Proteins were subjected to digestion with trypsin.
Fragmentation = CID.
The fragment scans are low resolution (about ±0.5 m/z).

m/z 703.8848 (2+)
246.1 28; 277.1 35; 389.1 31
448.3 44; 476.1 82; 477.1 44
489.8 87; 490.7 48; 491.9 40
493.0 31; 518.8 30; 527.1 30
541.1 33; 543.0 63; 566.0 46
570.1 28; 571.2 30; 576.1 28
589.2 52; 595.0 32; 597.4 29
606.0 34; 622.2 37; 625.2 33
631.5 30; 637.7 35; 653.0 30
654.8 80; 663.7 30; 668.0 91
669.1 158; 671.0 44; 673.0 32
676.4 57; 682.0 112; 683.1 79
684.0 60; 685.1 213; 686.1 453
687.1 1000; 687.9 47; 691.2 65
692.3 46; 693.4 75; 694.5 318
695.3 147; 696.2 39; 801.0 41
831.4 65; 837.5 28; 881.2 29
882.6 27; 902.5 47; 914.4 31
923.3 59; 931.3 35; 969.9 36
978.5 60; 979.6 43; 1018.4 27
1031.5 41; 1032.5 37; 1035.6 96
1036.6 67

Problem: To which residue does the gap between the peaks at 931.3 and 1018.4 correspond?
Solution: The step is 87.1; serine (S) has residue mass 87.0 and matches it.

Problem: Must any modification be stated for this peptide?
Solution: No, none to report.

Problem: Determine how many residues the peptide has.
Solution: 12 residues.

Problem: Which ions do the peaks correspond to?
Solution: precursor-H2O++ at 694.5, y4 at 476.1, y7 at 831.4, y5 at 589.2, y8 at 902.5, y9 at 1031.5, b8 at 931.3, b2 at 277.1, y3 at 389.1, b8-NH3 at 914.4, y5-H2O at 571.2, b5 at 576.1, b9 at 1018.4

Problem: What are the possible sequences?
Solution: LYVEANQISTLR
How sure: 0.99
Other candidates: n/a

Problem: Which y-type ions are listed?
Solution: y3, y4, y5, y7, y8 and y9.

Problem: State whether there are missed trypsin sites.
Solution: Missed sites: 0.

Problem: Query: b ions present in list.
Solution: b2, b5, b8 and b9.

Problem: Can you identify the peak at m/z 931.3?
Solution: m/z 931.3 is b8: the first 8 residues (LYVEANQI), charge 1+.